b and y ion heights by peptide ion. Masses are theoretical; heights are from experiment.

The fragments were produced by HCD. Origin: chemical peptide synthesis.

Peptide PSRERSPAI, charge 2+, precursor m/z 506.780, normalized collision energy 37
(132.102,34%) y1
(185.092,28%) b2
(203.139,7%) y2
(300.192,42%) y3
(313.672,63%) b5++
(341.193,16%) b3
(357.188,40%) b6++
(387.224,9%) y4
(441.233,100%) b8++
(458.254,30%) y8++
(470.236,18%) b4
(543.325,25%) y5
(626.337,10%) b5
(672.367,40%) y6
(881.459,10%) b8

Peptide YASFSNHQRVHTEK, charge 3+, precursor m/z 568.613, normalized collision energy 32
(147.113,4%) y1
(235.108,26%) b2
(276.155,2%) y2
(322.140,4%) b3
(377.203,8%) y3
(449.249,1%) y7++
(514.262,7%) y4
(517.778,3%) y8++
(574.800,4%) y9++
(613.330,2%) y5
(618.316,18%) y10++
(691.850,18%) y11++
(735.366,100%) y12++
(769.432,3%) y6
(770.884,48%) y13++
(779.363,2%) b13++
(897.490,4%) y7
(1034.549,3%) y8

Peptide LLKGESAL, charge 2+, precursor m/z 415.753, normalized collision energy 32
(132.102,100%) y1
(203.139,17%) y2
(227.175,8%) b2
(314.687,5%) b6++
(541.334,7%) b5
(604.330,65%) y6
(628.366,27%) b6
(699.404,42%) b7
(717.414,32%) y7

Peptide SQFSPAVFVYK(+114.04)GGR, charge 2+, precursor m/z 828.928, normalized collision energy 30
(175.119,2%) y1
(216.098,87%) b2
(232.140,2%) y2
(289.162,12%) y3
(363.166,29%) b3
(450.198,12%) b4
(531.300,9%) y4
(604.333,21%) y10++
(618.288,4%) b6
(647.849,4%) y11++
(694.363,27%) y5
(717.357,4%) b7
(793.432,26%) y6
(940.500,62%) y7
(1039.568,20%) y8
(1110.605,12%) y9
(1207.658,100%) y10
(1294.690,29%) y11
(1441.759,18%) y12

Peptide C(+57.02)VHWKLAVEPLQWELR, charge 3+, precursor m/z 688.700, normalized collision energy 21
(288.203,15%) y2
(397.165,8%) b3
(471.264,100%) y7++
(497.768,31%) b8++
(535.785,8%) y8++
(562.289,100%) b9++
(603.325,23%) y4
(610.816,8%) b10++
(667.358,15%) b11++
(731.383,46%) y5
(834.467,15%) y13++
(888.948,15%) b14++
(902.996,15%) y14++
(941.520,92%) y7
(994.529,15%) b8
(1070.563,15%) y8
(1123.572,38%) b9

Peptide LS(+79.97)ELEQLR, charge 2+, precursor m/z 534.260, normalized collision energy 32
(175.119,26%) y1
(281.090,8%) b2
(288.203,15%) y2
(329.698,7%) y5++
(410.132,2%) b3
(416.262,45%) y3
(545.304,100%) y4
(658.388,81%) y5
(787.431,38%) y6
(954.429,17%) y7

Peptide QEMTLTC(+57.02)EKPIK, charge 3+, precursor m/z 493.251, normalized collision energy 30
(147.113,49%) y1
(258.108,10%) b2
(260.197,3%) y2
(357.250,46%) y3
(387.713,28%) y6++
(438.236,100%) y7++
(485.345,24%) y4
(494.778,65%) y8++
(545.302,84%) y9++
(603.281,2%) b5
(610.823,40%) y10++
(614.387,29%) y5
(666.320,12%) b11++
(675.344,3%) y11++
(774.418,70%) y6
(875.466,87%) y7
(988.550,19%) y8
(1089.597,7%) y9

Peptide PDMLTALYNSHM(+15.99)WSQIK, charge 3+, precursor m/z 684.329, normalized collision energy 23
(147.113,9%) y1
(213.087,51%) b2
(260.197,3%) y2
(344.127,37%) b3
(457.212,26%) b4
(516.750,6%) y8++
(558.259,11%) b5
(573.772,9%) y9++
(622.292,6%) b11++
(629.296,9%) b6
(655.303,17%) y10++
(661.367,3%) y5
(711.845,20%) y11++
(742.380,6%) b7
(747.364,40%) y12++
(797.888,100%) y13++
(808.402,6%) y6
(854.430,40%) y14++
(896.395,6%) b15++
(905.444,3%) b8
(919.950,57%) y15++
(945.461,9%) y7
(977.464,37%) y16++
(1032.493,3%) y8

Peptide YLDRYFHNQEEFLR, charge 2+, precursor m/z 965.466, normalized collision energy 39
(175.119,100%) y1
(277.155,20%) b2
(288.203,17%) y2
(392.182,12%) b3
(435.271,43%) y3
(498.240,20%) b7++
(536.762,13%) y8++
(548.283,33%) b4
(555.262,43%) b8++
(564.314,35%) y4
(619.291,31%) b9++
(683.812,27%) b10++
(693.357,14%) y5
(711.346,14%) b5
(748.334,31%) b11++
(769.879,47%) y11++
(821.415,17%) y6
(821.868,6%) b12++
(827.392,6%) y12++
(858.414,29%) b6
(883.934,4%) y13++
(935.458,50%) y7
(995.473,32%) b7
(1072.517,48%) y8
(1109.516,16%) b8
(1219.585,35%) y9
(1366.617,14%) b10
(1382.649,30%) y10
(1495.660,8%) b11

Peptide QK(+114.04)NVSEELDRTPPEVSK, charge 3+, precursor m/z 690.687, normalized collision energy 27
(147.113,8%) y1
(234.145,21%) y2
(333.213,10%) y3
(371.204,5%) b2
(457.259,8%) y8++
(485.247,1%) b3
(514.772,2%) y9++
(559.309,3%) y5
(571.314,8%) y10++
(635.836,11%) y11++
(656.361,10%) y6
(700.357,11%) y12++
(707.850,2%) b11++
(743.873,100%) y13++
(757.409,2%) y7
(793.407,29%) y14++
(850.429,73%) y15++
(869.424,5%) b14++
(913.510,2%) y8
(918.958,2%) b15++
(962.474,3%) b16++
(971.497,5%) y16++
(1028.537,1%) y9
(1486.738,2%) y13

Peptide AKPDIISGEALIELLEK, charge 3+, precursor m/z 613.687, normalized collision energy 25
(147.113,7%) y1
(200.139,19%) b2
(276.155,11%) y2
(319.697,1%) b6++
(363.213,2%) b7++
(372.729,16%) y6++
(389.239,11%) y3
(412.219,1%) b4
(429.271,13%) y7++
(456.245,11%) b9++
(464.789,5%) y8++
(491.764,18%) b10++
(502.324,17%) y4
(525.303,13%) b5
(548.306,8%) b11++
(601.337,2%) y11++
(604.848,3%) b12++
(631.366,62%) y5
(638.387,13%) b6
(669.369,6%) b13++
(725.419,6%) b7
(725.911,3%) b14++
(744.450,100%) y6
(782.441,7%) b8
(820.461,9%) y15++
(857.534,34%) y7
(911.483,22%) b9
(928.571,18%) y8
(982.520,44%) b10
(1057.614,2%) y9
(1095.604,18%) b11
(1114.635,4%) y10
(1201.667,6%) y11
(1337.731,1%) b13